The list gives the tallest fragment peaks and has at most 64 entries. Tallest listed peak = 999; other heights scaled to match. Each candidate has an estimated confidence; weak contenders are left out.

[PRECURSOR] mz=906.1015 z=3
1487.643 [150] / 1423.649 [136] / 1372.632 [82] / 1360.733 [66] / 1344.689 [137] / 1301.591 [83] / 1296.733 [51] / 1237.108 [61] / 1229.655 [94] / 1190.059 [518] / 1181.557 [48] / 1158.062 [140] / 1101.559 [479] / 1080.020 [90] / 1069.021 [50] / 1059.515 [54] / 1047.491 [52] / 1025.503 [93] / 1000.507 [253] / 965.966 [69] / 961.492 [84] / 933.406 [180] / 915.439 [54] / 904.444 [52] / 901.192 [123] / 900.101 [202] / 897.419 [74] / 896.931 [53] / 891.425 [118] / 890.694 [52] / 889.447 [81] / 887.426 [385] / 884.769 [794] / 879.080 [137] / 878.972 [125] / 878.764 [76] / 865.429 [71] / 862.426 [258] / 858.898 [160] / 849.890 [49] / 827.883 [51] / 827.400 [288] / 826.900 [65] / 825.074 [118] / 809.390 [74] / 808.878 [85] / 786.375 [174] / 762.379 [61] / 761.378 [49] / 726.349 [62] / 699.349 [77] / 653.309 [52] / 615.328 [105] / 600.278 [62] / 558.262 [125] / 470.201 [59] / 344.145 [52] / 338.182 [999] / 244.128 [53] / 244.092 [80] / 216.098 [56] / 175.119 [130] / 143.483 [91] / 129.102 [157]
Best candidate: NETGRPATPTM(ox)EADKTLTSVFDYR
Certainty: 99%
Molecular formula: C115H182N32O42S
Monoisotopic mass: 2715.2810 Da
Cleavages seen: 18 of 23
Taxon: Caenorhabditis elegans
Neutral mass: 2715.283 Da
Identified fragments:
y1 175.119
a2 216.098
b2 244.092
int(DK) 244.128
y2 338.182
b5 558.262
y4 600.278
y10^2 615.328
y5 699.349
b7 726.349
y6 786.375
b8-H2O 809.390
y22^3 825.074
b8 827.400
b16-H2O^2 849.890
b16^2 858.898
precursor-CH4SO^3 884.769
y7 887.426
y15^2 896.931
precursor-H2O^3 900.101
b17^2 915.439
b18^2 965.966
y8 1000.507
b10 1025.503
y19^2 1080.020
y9 1101.559
y20^2 1158.062
b22-NH3^2 1181.557
b22^2 1190.059
y10 1229.655
y22^2 1237.108
b12 1301.591
y11 1344.689
b13 1372.632
b14-CH4SO 1423.649
b14 1487.643

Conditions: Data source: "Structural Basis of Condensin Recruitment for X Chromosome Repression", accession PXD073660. Origin (species): Caenorhabditis elegans. The sample: treatment: BS3 cross-linking; dose: 0.5 mM BS3; extract: in-gel trypsin digest of cross-linked bands. Proteolysis was carried out with trypsin. The instrument in this experiment was Orbitrap Ascend.